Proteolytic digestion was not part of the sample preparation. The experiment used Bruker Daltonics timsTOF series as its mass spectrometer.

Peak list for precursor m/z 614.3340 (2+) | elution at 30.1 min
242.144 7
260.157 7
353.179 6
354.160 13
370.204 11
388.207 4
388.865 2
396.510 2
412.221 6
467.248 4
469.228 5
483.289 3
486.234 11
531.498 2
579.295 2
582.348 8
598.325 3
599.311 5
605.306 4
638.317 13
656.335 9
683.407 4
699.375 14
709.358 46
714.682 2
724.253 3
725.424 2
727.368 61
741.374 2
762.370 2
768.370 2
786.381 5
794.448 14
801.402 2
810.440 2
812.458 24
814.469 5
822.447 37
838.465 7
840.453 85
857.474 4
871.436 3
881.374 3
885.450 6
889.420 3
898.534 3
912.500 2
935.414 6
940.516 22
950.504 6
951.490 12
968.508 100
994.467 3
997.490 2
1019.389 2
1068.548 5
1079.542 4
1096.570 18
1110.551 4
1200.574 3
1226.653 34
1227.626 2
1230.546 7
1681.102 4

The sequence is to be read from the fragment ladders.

The precursor sits at m/z 614.3340 with charge 2+, so the neutral mass is 1226.653 Da.

The y ladder begins at 19.018 (water plus a proton) and is read from the C-terminus:
y2 260.157: +241.139 = tentatively L/I + Q, order unknown
y3 388.207: +128.050 = Q
y(n) 898.534: +510.327 = unidentified residues
End of the y ladder to MH+: 329.13 = unidentified residues

b-ion series, N-terminus onward, starting at 1.007 (a proton):
b(n) 486.234: +485.227 = unidentified residues
b(n) 599.311: +113.077 = L/I
b(n) 656.335: +57.024 = G
b(n) 727.368: +71.033 = A
b(n) 840.453: +113.085 = L/I
b(n) 968.508: +128.055 = Q
b(n) 1096.570: +128.062 = Q
The whole peptide (MH+ - H2O) lies 113.08 above the last b ion, matching L/I

The complement of y 898.534 lies 156.10 from b 486.234: R

Partial sequence: (329.13 Da)RLGALQQL. L stands for leucine or isoleucine, which have the same mass.

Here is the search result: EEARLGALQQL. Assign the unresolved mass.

The gap of 329.13 is EEA, calculated 329.122.
The whole peptide comes to 1226.662 Da, against 1226.653 measured.

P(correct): 99%
What each peak is: y2 (260.157); y3 (388.207); y8 (898.534); b4 (486.234); b5 (599.311); b6 (656.335); b7 (727.368); b8 (840.453); b9 (968.508); b10 (1096.570); y2-H2O (242.144); y3-H2O (370.204); y4-H2O (483.289); y7-NH3 (725.424); b6-H2O (638.317); b7-H2O (709.358); b8-H2O (822.447); b8-NH3++ (412.221); b9-H2O (950.504); b9-NH3 (951.490); b10-NH3 (1079.542); a7 (699.375); a8 (812.458); a9 (940.516)